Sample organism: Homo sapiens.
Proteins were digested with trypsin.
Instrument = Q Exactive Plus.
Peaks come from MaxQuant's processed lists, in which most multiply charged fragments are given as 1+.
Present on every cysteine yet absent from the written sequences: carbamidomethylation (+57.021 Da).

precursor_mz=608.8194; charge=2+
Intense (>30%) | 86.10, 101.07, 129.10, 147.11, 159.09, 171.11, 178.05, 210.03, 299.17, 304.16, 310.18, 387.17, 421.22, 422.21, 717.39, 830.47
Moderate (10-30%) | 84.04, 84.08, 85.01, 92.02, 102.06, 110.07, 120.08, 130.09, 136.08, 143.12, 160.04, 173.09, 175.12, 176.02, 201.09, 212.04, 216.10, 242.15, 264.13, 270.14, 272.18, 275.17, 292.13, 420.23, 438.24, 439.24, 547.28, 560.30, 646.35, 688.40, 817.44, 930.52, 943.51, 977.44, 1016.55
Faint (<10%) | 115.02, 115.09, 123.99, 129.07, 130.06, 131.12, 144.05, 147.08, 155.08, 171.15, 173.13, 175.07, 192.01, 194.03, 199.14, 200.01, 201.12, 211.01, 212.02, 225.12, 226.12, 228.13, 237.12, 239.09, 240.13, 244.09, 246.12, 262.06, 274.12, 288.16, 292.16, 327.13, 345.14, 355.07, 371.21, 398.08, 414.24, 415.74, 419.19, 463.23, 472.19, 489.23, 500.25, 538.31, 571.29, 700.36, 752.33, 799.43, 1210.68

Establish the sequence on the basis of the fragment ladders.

Precursor at m/z 608.8194 and 2+, hence neutral mass 1215.624 Da.

Take water plus a proton (19.018) as the start and read the y series from the C-terminus:
y1 175.12: +156.10 = R
y2 304.16: +129.04 = E
y3 419.19: +115.03 = D
y4 547.28: +128.09 = K
y5 646.35: +99.07 = V
y6 717.39: +71.04 = A
y7 830.47: +113.08 = L/I
y8 1016.55: +186.08 = W
From: last y ion; to: whole peptide (MH+); difference: 200.08 = a gap, perhaps A + E

b ions: N-terminus first, starting mass one proton (1.007):
b2 201.09: +200.08 = a gap, perhaps A + E
b3 387.17: +186.08 = W
b4 500.25: +113.08 = L/I
b5 571.29: +71.04 = A

These singly charged ions give only part of the sequence: <gap 200.08>WLAVKDER. Mass does not tell L from I, so L stands for either.

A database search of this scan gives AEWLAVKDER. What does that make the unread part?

200.08 Da is AE, whose residues add up to 200.080.
The whole peptide comes to 1215.625 Da, against 1215.624 measured.

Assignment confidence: very strong, 99%
Peak labels:
| m/z | ion |
|---|---|
| 84.04 | imm E-H2O |
| 84.08 | imm K-NH3 |
| 86.10 | imm L/I |
| 102.06 | imm E |
| 159.09 | imm W |
| 173.09 | a2 |
| 175.12 | y1 |
| 201.09 | b2 |
| 304.16 | y2 |
| 371.21 | internal WLA |
| 387.17 | b3 |
| 414.24 | internal AVKD |
| 415.74 | y7^2+ |
| 419.19 | y3 |
| 500.25 | b4 |
| 547.28 | y4 |
| 571.29 | b5 |
| 646.35 | y5 |
| 700.36 | y6-NH3 |
| 717.39 | y6 |
| 830.47 | y7 |
| 1016.55 | y8 |